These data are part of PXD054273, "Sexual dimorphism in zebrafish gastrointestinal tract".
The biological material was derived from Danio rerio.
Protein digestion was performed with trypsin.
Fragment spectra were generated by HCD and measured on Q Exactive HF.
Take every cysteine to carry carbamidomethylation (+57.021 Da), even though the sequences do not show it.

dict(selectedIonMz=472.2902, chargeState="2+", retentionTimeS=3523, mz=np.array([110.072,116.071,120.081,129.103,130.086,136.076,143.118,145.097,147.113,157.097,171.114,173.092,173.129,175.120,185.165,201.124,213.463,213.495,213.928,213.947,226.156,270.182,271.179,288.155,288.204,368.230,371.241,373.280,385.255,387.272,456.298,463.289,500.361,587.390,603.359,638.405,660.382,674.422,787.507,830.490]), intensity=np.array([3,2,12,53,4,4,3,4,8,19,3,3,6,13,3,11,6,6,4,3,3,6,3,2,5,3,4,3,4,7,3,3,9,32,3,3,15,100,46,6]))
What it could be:
1. LGIGFAPIR: 0.99
Modified residues: none | Molecular formula: C45H74N12O10 | Precursor error: +0.8 ppm | Matched intensity: 17% | Bond coverage: 8 of 8 | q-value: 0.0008 | Source protein: Adenine phosphoribosyltransferase (aprt, Q6PEI8) | Protein positions: 77-85
Interpreted peaks:
mz,ion
120.08,immonium F
143.12,a2+
171.11,b2+
175.12,y1+
271.18,y2-NH3+
288.20,y2+
368.23,y3-NH3+
385.26,y3+
456.30,y4+
463.29,precursor-H2O++
603.36,y5+
660.38,y6+
830.49,y8+
Likely interfering peptide: GVISSLVLR (2+, m/z 472.30): b2+ 157.10, b3+ 270.18, y3+ 387.27, y5+ 587.39, y6+ 674.42, y7+ 787.51